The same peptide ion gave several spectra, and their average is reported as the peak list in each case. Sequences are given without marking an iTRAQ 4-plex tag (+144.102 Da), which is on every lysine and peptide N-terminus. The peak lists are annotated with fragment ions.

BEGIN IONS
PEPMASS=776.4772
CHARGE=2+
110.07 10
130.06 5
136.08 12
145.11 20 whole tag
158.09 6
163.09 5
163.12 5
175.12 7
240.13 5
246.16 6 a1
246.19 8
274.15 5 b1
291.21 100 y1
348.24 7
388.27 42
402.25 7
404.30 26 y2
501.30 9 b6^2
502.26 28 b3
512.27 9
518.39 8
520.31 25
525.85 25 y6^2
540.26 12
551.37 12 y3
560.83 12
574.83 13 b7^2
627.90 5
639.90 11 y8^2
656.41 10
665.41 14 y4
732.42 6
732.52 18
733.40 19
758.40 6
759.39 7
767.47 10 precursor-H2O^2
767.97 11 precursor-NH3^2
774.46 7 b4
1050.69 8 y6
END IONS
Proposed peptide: EIDKLNFIK
How sure: 99%
PTMs: only the fixed ones; Elemental formula: C64[13C]9H122N15[15N]3O18; Monoisotopic mass: 1550.9397 Da; Residues whose order the peaks leave open: I2-D3

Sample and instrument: Taxon: Plasmodium falciparum. Fragmentation technique: HCD.